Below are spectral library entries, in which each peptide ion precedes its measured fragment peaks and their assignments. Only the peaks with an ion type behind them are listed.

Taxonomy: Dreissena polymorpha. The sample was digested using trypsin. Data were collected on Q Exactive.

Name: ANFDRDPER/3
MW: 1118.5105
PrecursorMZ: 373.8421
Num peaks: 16
84.045 136 immonium E-H2O
87.056 204 immonium N
88.040 153 immonium D
102.055 51 immonium E
112.088 108 immonium R-NH3
120.081 384 immonium F
129.113 56 immonium R
158.093 136 a2
169.061 127 b2-NH3
175.119 999 y1
336.675 183 y5^2
394.187 57 y6^2
401.214 887 y3
467.723 192 y7^2
524.744 110 y8^2
534.231 285 int(FDRD)
P(correct): 0.90

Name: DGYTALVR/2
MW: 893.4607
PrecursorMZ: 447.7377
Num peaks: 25
72.081 190 immonium V
74.061 13 immonium T
86.097 296 immonium L/I
88.040 48 a1
112.087 11 immonium R-NH3
136.076 999 immonium Y
145.061 57 a2
158.093 29 y1-NH3
173.055 40 b2
173.093 22 int(TA)
175.119 220 y1
185.128 21 int(AL)
237.124 35 int(YT-CO)
257.160 41 y2-NH3
265.118 26 int(YT)
274.187 52 y2
286.177 32 int(TAL)
336.115 13 b3
370.245 33 y3-NH3
387.271 106 y3
419.155 11 b4-H2O
458.308 225 y4
541.346 21 y5-H2O
559.356 434 y5
722.421 30 y6
P(correct): 0.99

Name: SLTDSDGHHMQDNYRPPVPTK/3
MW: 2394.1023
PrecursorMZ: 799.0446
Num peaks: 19
171.113 44 int(PT-CO)
173.128 999 a2
199.108 42 int(PT)
201.124 272 b2
248.161 57 y2
345.214 224 y3
638.390 43 y6
791.896 114 y13^2
888.937 43 y15^2
1025.953 44 b18^2
1071.596 122 y9
1088.986 48 y19-H2O^2
1089.501 102 y19-NH3^2
1098.002 173 y19^2
1186.609 40 y10
1187.609 45 y10+i
1445.719 46 y12
1446.724 58 y12+i
1582.789 57 y13
P(correct): 0.99